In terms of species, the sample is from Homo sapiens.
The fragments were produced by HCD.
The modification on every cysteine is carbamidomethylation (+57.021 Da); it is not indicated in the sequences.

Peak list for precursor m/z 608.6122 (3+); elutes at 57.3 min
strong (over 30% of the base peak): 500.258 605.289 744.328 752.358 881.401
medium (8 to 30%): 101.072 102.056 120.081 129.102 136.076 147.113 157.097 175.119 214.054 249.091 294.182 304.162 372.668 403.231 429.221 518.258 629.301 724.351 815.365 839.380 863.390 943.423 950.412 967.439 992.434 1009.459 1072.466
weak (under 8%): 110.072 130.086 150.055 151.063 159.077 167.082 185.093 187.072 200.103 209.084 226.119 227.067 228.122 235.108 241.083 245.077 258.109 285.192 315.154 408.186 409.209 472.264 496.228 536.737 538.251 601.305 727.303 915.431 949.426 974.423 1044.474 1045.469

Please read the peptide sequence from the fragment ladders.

Since the precursor at m/z 608.6122 has charge 3+, its neutral mass is 1822.815 Da.

y series, C-terminal end first, starting from the mass of water plus a proton (19.018):
y1 175.119: +156.101 = R
y2 304.162: +129.043 = E
y3 403.231: +99.069 = V
y4 518.258: +115.027 = D
y5 605.289: +87.031 = S
y6 752.358: +147.069 = F
y7 881.401: +129.043 = E
y8 1009.459: +128.058 = Q
From: last y ion; to: whole peptide (MH+); difference: 814.36 = a gap that this step does not resolve

Beginning at a proton (1.007), read the b ions from the N-terminus:
b 429.221: +428.214 = a gap that this step does not resolve
b 500.258: +71.037 = A
b 629.301: +129.043 = E
b 744.328: +115.027 = D
b 815.365: +71.037 = A
b 943.423: +128.058 = Q
b 1072.466: +129.043 = E

What the steps support is [428.214 Da]AEDAQEFSDVER; they leave the rest open.

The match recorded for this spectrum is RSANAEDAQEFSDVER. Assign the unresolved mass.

RSAN accounts for the 428.214 gap (calc. 428.213).
Whole peptide: calculated 1822.808 Da, measured 1822.815.

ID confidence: 99%
What each peak is:
* 101.072 = immonium Q
* 102.056 = immonium E
* 120.081 = immonium F
* 159.077 = int SA
* 175.119 = y1
* 187.072 = int DA
* 200.103 = int AQ
* 227.067 = int ED-H2O
* 235.108 = int FS
* 245.077 = int ED
* 258.109 = int QE
* 304.162 = y2
* 315.154 = b6++
* 372.668 = b7++
* 403.231 = y3
* 408.186 = b8++
* 429.221 = b4
* 472.264 = a5
* 496.228 = y8-H2O++
* 500.258 = b5
* 518.258 = y4
* 536.737 = b10++
* 601.305 = a6
* 605.289 = y5
* 629.301 = b6
* 727.303 = b7-NH3
* 744.328 = b7
* 752.358 = y6
* 815.365 = b8
* 863.390 = y7-H2O
* 881.401 = y7
* 915.431 = a9
* 943.423 = b9
* 992.434 = y8-NH3
* 1009.459 = y8
* 1044.474 = a10
* 1045.469 = a10 isotope
* 1072.466 = b10